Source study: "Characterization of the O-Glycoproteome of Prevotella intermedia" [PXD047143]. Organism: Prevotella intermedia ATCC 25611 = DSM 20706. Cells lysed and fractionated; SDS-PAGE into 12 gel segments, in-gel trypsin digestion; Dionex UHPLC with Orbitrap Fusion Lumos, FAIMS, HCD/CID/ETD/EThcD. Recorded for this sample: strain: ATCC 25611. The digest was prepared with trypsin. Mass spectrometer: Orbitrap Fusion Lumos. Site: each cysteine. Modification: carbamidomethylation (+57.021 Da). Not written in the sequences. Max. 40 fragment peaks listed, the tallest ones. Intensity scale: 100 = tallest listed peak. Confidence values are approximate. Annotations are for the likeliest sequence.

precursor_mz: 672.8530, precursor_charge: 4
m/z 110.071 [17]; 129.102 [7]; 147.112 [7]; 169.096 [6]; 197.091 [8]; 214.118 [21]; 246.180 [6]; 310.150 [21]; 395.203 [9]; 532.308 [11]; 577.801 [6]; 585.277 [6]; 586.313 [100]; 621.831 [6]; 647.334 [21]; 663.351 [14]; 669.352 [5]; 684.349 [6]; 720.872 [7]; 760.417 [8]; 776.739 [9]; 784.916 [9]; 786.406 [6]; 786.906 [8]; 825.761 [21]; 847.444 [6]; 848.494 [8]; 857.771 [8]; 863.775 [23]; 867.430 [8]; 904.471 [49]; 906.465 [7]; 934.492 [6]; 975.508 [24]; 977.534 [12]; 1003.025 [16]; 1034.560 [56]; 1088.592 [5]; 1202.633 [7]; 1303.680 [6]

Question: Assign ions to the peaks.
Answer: 147.112 y1; 246.180 y2; 532.308 y5; 647.334 y6; 760.417 y7; 847.444 y8; 904.471 y9; 975.508 y10; 1088.592 y11; 1202.633 y12; 1303.680 y13; 720.872 y14^2; 784.916 y15^2; 934.492 y18^2; 1003.025 y19^2; 776.739 y22^3; 825.761 y23^3; 863.775 y24^3; 214.118 b2; 585.277 b5; 684.349 b6; 129.102 y1-H2O; 197.091 b2-NH3; 110.071 imm(H)

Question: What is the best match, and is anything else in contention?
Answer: VNFSHVHAIDKHTNLAGSIDNATVK
Est. probability: 0.99
Probable second peptide in the scan: TAHGENLLLGYR, 2+, precursor 672.35. Ions: 310.150 b3; 395.203 y3; 848.494 y7; 977.534 y8; 1034.560 y9